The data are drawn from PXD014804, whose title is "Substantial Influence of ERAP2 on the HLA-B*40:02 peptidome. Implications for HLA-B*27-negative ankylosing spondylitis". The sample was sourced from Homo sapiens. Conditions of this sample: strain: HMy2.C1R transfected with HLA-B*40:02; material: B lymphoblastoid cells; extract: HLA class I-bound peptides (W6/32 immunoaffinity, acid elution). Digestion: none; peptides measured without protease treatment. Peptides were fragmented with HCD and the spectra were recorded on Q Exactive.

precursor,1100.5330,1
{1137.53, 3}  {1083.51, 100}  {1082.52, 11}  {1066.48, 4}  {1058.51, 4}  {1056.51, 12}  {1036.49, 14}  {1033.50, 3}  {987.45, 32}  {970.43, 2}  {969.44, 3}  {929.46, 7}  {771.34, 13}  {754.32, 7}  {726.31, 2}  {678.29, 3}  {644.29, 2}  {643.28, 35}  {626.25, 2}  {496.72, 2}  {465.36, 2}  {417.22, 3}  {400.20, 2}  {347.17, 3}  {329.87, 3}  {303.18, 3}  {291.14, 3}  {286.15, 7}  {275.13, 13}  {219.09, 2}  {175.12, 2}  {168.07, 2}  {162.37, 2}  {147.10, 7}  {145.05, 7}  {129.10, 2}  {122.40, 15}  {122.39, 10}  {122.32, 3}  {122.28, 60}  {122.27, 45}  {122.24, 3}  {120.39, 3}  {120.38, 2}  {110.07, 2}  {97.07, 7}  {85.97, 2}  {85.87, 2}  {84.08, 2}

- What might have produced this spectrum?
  {"RENNEQPTL": 0.95}

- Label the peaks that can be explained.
  * 286.15 = b2
* 400.20 = b3
* 643.28 = b5
* 771.34 = b6
* 969.44 = b8
* 626.25 = b5-NH3
* 754.32 = b6-NH3
* 1082.52 = precursor-H2O
* 1083.51 = precursor-NH3

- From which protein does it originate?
  RNA-binding protein 27 (RBM27, Q9P2N5), residues 673 to 681.

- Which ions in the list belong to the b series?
  b2, b3, b5, b6 and b8.

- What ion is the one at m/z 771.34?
  The peak at m/z 771.34 is assigned to b6, which represents the first 6 residues (RENNEQ), charge 1+.

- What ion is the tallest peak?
  m/z 1083.51 is precursor-NH3: the whole peptide after loss of ammonia.